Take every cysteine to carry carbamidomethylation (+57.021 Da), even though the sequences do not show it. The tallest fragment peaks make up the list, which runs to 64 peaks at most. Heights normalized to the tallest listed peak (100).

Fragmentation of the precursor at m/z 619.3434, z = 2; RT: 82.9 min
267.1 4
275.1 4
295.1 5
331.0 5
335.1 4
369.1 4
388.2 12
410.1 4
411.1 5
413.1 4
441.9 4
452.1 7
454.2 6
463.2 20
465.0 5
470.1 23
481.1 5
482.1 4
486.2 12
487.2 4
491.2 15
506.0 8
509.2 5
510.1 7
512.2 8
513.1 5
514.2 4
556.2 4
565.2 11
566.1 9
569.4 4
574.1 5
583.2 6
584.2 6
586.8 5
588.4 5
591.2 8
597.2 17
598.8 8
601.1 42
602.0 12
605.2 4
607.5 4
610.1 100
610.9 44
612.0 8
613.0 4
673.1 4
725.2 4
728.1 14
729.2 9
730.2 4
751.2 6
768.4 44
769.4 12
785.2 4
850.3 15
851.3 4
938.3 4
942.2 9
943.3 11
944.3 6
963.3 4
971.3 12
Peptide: [Gln->pyro-Glu]-QEQTPLAVIAGK
Reliability: 0.85
Modified residues: cyclisation to pyroglutamate on the N-terminus | Formula: C55H92N14O18 | Calculated mass: 1236.6714 Da | Bonds covered: 5 of 11 | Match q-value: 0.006 | Source protein: Aconitate hydratase A (acnA, P25516) | Measured neutral mass: 1236.672 Da
Explained peaks:
m/z 275.1: y3
m/z 369.1: b3
m/z 388.2: y4
m/z 452.1: b4-H2O
m/z 470.1: b4
m/z 610.1: prec-H2O 2+
m/z 751.2: b7
m/z 768.4: y8
m/z 769.4: y8 iso1
m/z 850.3: b8
m/z 851.3: b8 iso1
m/z 963.3: b9

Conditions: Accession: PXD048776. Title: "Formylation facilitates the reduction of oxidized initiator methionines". Organism of origin: Escherichia coli. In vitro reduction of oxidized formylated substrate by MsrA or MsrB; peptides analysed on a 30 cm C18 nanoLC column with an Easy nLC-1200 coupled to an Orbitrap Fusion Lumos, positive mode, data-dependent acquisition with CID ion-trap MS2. Digestion of the proteins employed trypsin. Peptides were fragmented with CID. Fragments were measured at unit resolution, so match them within 0.5 m/z.